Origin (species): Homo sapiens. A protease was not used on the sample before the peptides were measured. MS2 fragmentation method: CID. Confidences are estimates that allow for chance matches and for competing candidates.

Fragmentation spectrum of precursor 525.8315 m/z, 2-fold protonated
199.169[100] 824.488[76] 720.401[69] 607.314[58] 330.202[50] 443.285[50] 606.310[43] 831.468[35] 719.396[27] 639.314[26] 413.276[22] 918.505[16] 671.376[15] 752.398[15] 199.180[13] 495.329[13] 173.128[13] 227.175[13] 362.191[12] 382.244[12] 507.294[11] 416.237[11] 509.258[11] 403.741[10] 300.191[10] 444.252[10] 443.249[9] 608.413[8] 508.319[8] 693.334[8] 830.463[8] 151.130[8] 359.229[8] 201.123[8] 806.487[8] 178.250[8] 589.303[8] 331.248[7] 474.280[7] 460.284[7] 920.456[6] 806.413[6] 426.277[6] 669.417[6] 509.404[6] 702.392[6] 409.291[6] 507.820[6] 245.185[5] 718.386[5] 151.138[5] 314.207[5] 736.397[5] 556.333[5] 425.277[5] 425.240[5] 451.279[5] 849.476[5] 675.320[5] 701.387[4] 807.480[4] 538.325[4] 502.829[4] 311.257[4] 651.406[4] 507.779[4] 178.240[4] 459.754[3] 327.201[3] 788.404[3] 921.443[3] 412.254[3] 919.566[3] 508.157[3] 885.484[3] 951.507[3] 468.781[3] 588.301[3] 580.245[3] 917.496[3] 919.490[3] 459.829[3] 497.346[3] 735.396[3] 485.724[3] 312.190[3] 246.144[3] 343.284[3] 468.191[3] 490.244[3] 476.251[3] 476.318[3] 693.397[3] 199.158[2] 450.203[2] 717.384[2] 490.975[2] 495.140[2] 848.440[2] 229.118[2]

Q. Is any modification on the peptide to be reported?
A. No, nothing to report.

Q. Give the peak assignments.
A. 199.180 [a2] | 227.175 [b2] | 245.185 [y2] | 314.207 [b3] | 382.244 [y3] | 403.741 [b7^2] | 425.240 [b4-H2O] | 443.249 [b4] | 451.279 [b8-H2O^2] | 460.284 [b8^2] | 495.329 [y4] | 538.325 [b5-H2O] | 556.333 [b5] | 608.413 [y5] | 651.406 [b6-H2O] | 669.417 [b6] | 824.488 [y7] | 919.566 [b8]

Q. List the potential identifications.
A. LLSEILHLL
Conf.: near certain
Lower-ranked matches: none close
Probably mixed in: SIIEYLPTL/2 at m/z 524.80, with 201.123 [b2] | 330.202 [y3] | 443.285 [y4] | 606.310 [b5] | 719.396 [b6] | 735.396 [y6] | 917.496 [b8]